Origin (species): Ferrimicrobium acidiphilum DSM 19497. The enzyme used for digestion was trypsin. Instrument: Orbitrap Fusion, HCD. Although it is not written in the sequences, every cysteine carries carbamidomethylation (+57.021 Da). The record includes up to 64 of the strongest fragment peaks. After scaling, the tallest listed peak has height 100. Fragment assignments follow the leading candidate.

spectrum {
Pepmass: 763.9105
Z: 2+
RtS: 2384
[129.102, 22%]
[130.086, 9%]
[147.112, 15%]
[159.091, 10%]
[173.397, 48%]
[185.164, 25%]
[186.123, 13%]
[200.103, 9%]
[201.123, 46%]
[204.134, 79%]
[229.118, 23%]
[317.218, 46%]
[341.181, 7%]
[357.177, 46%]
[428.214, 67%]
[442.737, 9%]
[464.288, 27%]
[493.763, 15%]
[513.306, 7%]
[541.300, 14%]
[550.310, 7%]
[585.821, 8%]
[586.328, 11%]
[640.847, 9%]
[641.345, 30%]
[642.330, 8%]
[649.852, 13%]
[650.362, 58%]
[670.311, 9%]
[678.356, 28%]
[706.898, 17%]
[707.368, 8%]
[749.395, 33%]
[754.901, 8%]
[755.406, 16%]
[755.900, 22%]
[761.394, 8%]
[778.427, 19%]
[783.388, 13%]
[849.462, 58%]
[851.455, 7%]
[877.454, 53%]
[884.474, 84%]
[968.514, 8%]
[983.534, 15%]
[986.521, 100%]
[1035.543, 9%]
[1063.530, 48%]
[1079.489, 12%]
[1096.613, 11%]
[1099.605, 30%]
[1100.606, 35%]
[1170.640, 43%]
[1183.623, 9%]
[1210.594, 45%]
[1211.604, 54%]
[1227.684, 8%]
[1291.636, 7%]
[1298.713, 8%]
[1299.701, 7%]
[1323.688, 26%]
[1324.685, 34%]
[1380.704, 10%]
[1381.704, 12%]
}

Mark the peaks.
147.112,y1 +K
204.134,y2 +G
317.218,y3 +L
464.288,y4 +F
650.362,y5 +W
778.427,y6 +Q
849.462,y7 +A
986.521,y8 +H
493.763,y8++
1099.605,y9 +L
550.310,y9++
1170.640,y10 +A
585.821,y10++
1298.713,y11 +Q
649.852,y11++
229.118,b2 +DL
357.177,b3 +Q
428.214,b4 +A
541.300,b5 +L
678.356,b6 +H
749.395,b7 +A
877.454,b8 +Q
1063.530,b9 +W
1210.594,b10 +F
1323.688,b11 +L
1380.704,b12 +G
129.102,y1-H2O
130.086,y1-NH3
186.123,y2-H2O
761.394,y6-NH3
641.345,y11-NH3++
201.123,a2
513.306,a5
1035.543,a9
754.901,p-H2O++
755.406,p-NH3++
200.103,int(QA)
159.091,imm(W)
1100.606,y9 isotope
1211.604,b10 isotope
1324.685,b11 isotope
1381.704,b12 isotope

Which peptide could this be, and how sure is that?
{"DLQALHAQWFLGK": "very high, 99%"}

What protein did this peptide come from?
Ureidoglycolate lyase (FEAC_17270, A0A0D8FT94), residues 164 to 176.

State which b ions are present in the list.
b2, b3, b4, b5, b6, b7, b8, b9, b10, b11 and b12.

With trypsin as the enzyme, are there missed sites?
It has none.